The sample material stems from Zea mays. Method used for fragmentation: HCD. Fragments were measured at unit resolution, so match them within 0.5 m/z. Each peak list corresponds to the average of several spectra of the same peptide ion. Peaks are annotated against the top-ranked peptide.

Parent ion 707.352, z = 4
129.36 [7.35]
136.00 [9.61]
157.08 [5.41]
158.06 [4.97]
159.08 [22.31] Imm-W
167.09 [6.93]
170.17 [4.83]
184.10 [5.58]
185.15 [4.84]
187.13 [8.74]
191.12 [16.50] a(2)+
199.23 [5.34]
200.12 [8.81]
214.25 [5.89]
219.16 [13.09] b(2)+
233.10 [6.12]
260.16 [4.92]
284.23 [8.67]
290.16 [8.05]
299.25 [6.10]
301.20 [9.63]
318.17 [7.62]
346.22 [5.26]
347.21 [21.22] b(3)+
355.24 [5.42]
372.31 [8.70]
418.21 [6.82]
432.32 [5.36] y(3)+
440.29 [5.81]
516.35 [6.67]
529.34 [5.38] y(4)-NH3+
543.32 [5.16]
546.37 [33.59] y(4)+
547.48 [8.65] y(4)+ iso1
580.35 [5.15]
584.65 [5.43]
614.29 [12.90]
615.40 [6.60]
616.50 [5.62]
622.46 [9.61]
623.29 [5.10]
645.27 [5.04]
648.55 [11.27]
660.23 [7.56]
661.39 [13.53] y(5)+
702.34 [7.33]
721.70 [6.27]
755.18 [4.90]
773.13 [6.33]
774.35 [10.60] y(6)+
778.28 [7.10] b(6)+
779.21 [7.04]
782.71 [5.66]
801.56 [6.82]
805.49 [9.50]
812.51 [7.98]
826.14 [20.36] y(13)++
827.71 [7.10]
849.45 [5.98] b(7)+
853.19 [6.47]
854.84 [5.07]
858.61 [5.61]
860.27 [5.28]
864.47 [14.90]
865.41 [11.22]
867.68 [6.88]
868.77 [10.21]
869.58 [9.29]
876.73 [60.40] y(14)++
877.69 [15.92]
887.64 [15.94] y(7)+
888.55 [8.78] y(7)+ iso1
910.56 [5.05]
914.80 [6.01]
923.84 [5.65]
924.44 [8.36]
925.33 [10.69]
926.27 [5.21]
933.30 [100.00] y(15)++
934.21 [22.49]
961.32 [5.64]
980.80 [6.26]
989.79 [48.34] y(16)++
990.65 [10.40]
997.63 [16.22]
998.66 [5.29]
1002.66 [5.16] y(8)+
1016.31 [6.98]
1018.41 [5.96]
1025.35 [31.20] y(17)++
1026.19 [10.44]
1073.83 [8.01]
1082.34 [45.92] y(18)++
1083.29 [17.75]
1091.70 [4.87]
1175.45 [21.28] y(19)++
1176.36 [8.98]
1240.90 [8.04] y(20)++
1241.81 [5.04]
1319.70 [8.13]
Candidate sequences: {"FAQMWNAIITSFREEDLIDNREK": 0.99}
PTMs: none | Chemical formula: C125H192N34O39S | Matched intensity: 47%